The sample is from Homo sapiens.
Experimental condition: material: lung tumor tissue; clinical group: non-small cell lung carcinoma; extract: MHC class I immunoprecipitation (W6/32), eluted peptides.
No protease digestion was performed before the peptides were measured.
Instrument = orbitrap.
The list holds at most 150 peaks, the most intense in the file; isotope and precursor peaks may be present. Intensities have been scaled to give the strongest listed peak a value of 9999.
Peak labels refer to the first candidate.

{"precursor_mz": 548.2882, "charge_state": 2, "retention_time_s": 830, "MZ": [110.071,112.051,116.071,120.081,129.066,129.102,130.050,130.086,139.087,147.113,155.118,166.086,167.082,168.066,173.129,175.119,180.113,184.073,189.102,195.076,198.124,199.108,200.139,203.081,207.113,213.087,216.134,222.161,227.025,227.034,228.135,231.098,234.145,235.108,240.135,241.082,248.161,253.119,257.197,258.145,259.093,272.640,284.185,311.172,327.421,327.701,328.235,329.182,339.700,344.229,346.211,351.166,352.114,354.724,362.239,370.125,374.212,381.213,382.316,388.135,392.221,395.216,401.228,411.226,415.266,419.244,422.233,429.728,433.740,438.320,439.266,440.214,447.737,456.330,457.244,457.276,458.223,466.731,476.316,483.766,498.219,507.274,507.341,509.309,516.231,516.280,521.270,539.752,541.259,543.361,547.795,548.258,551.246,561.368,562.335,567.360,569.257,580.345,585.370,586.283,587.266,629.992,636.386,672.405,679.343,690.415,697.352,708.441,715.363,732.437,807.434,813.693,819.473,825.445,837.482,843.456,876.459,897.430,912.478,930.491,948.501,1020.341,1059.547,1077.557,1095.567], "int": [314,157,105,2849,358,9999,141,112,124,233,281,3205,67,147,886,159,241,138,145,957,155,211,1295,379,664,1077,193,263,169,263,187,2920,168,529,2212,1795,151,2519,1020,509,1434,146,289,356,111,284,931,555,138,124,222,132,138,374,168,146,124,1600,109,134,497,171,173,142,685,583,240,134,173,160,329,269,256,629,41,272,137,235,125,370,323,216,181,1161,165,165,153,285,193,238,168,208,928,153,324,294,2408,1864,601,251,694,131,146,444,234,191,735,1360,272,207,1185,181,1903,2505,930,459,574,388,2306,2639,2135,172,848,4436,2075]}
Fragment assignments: 166.086: y1+, 253.119: y2+, 381.213: y3+, 509.309: y4+, 580.345: y5+, 708.441: y6+, 354.724: y6++, 837.482: y7+, 419.244: y7++, 483.766: y8++, 259.093: b2+, 388.135: b3+, 516.231: b4+, 587.266: b5+, 715.363: b6+, 843.456: b7+, 422.233: b7++, 930.491: b8+, 235.108: y2-H2O+, 562.335: y5-H2O+, 346.211: y6-NH3++, 819.473: y7-H2O+, 241.082: b2-H2O+, 370.125: b3-H2O+, 498.219: b4-H2O+, 569.257: b5-H2O+, 697.352: b6-H2O+, 825.445: b7-H2O+, 912.478: b8-H2O+, 231.098: a2+, 1095.567: precursor+, 198.124: internal KS-H2O, 200.139: internal KA, 216.134: internal KS, 240.135: internal EK-H2O, 257.197: internal KK, 258.145: internal EK, 311.172: internal EKA-H2O, 328.235: internal KAK, 329.182: internal EKA, 344.229: internal KKS, 415.266: internal AKKS, 456.330: internal KAKK, 457.276: internal EKAK, 458.223: internal EEKA, 120.081: immonium F
Sequence: EEEKAKKSF [0.99]
Modifications: none; Formula: C48H78N12O17; Calculated monoisotopic mass: 1094.5608 Da; Precursor error: +1.0 ppm; Share of listed intensity explained: 57%; Bonds covered: 8 of 8; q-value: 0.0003; Protein match: Uncharacterized protein C11orf96 (C11orf96, Q7Z7L8); Neutral mass: 1094.562 Da; Order not fixed by the main ion series: none